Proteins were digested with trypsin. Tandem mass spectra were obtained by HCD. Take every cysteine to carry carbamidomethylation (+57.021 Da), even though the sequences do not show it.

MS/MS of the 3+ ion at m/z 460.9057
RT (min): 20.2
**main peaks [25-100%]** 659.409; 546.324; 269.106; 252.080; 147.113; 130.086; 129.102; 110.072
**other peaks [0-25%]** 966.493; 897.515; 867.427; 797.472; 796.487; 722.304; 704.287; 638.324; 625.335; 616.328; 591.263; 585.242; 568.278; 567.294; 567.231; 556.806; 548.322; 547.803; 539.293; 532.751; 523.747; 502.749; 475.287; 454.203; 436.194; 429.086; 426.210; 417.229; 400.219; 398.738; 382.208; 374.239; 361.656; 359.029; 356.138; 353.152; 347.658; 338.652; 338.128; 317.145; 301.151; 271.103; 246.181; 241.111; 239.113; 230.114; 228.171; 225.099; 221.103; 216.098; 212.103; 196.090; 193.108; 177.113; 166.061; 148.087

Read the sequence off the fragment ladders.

The neutral mass is 1379.695 Da for the 3+ precursor at m/z 460.9057.

Here is the y series, read from the C-terminus and starting from water plus a proton (19.018):
y1 147.113: +128.095 = K
y2 246.181: +99.068 = V
y? 374.239: +128.058 = a gap that could be Q, or A + G
y? 475.287: +101.048 = T
y? 546.324: +71.037 = A
y? 659.409: +113.085 = L/I
y? 897.515: +238.106 = a gap that could be H + T
The last y ion falls 483.19 short of MH+, which corresponds to an unread stretch

With a proton (1.007) as the starting point, the b ladder from the N-terminus reads:
b2 269.106: +268.099 = a gap that could be H + M
b3 356.138: +87.032 = S
b5 585.242: +229.104 = a gap that could be Q + T
b6 722.304: +137.062 = H

From b 356.138, y 897.515 and the neutral mass: 128.06 = Q
From b 585.242, y 897.515 and the neutral mass: 101.05 = T

Sequence with mass gaps: <268.099>SQTHLAT<128.058>VK. L is written for L/I.

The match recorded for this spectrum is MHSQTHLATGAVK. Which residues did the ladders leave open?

The gap of 268.099 is MH, calculated 268.099.
The gap of 128.058 is GA, calculated 128.059.
Total: 1379.698 Da calculated, 1379.695 Da from the precursor.

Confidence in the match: confident, 99%
Interpreted peaks: 147.113: y1, 246.181: y2, 374.239: y4, 475.287: y5, 546.324: y6, 659.409: y7, 398.738: y8 2+, 897.515: y9, 556.806: y11 2+, 625.335: y12 2+, 417.229: y12 3+, 269.106: b2, 356.138: b3, 585.242: b5, 722.304: b6, 361.656: b6 2+, 532.751: b10 2+, 129.102: y1-H2O, 130.086: y1-NH3, 228.171: y2-H2O, 547.803: y11-H2O 2+, 616.328: y12-H2O 2+, 338.128: b3-H2O, 567.231: b5-H2O, 704.287: b6-H2O, 523.747: b10-H2O 2+, 241.111: a2, 212.103: internal QT-H2O, 216.098: internal SQ, 221.103: internal TH-H2O, 225.099: internal HS, 230.114: internal QT, 239.113: internal TH, 301.151: internal ATGA, 317.145: internal SQT, 454.203: internal HSQT, 110.072: immonium H